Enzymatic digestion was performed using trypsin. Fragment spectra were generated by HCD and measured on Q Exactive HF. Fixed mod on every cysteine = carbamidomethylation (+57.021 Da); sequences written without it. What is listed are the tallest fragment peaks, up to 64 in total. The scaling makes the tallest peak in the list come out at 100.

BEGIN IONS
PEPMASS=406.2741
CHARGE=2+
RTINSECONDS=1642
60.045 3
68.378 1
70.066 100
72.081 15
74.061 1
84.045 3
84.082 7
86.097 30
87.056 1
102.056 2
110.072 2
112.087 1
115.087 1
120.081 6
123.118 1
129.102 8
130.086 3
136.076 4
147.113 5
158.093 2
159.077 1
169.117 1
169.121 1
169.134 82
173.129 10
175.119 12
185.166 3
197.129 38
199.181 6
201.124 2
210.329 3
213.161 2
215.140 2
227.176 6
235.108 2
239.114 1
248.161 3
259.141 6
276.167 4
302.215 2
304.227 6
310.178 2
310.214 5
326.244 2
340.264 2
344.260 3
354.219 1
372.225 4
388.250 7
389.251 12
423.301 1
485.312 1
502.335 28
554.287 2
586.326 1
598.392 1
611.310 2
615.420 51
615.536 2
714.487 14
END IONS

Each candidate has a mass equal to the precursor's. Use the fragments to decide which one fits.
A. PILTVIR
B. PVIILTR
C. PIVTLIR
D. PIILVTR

B, namely PVIILTR. Count the b and y ions that match: 2 for A, 9 for B, 4 for C and 3 for D.

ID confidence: 98%
Peak assignments: 70.066 P immonium, 169.134 a2, 615.420 y5, 197.129 b2, 86.097 L/I immonium, 502.335 y4, 72.081 V immonium, 714.487 y6, 389.251 y3, 175.119 y1, 259.141 y2-NH3, 227.176 int II, 199.181 int II-CO, 310.214 b3, 372.225 y3-NH3, 276.167 y2, 185.166 int VI-CO, 158.093 y1-NH3, 213.161 int VI, 326.244 int VII, 215.140 int LT, 74.061 T immonium, 112.087 R-NH3 immonium, 485.312 y4-NH3, 598.392 y5-NH3, 423.301 b4